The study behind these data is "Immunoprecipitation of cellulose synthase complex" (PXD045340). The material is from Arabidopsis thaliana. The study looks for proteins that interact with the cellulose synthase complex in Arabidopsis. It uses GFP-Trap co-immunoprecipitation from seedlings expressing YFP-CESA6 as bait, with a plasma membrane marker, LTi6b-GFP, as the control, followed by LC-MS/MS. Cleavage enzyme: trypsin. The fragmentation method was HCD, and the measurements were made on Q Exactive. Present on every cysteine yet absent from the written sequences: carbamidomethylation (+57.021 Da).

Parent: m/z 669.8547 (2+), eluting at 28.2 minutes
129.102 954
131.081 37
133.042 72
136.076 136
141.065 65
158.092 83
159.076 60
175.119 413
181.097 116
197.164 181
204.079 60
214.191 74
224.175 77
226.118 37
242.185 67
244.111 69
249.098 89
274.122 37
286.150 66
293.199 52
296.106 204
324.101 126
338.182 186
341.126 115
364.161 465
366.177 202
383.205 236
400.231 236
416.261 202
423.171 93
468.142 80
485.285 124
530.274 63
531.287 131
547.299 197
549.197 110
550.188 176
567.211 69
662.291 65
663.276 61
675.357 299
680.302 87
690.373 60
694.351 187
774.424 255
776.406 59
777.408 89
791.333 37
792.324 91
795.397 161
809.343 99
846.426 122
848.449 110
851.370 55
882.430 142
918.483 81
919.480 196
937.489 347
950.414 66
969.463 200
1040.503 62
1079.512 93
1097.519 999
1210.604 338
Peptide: KICYVQFPQR 75%; or KLCYVQFPQR 25%
Precursor neutral mass: 1337.695 Da
Annotated peaks (best match): {"y8": 1097.52, "y1": 175.12, "y7": 937.49, "y9": 1210.60, "y5": 675.36, "y6": 774.42, "y3": 400.23, "y3-NH3": 383.21, "int CY-CO": 296.11, "y4": 547.30, "y5(2+)": 338.18, "Imm-Y": 136.08, "int CY": 324.10, "int CYV": 423.17, "y1-NH3": 158.09, "b2-H2O": 224.18, "a2": 214.19, "Imm-C(cam)": 133.04, "b2": 242.19, "y2-NH3": 286.15, "y4-NH3": 530.27, "int PQ": 226.12, "int IC": 274.12}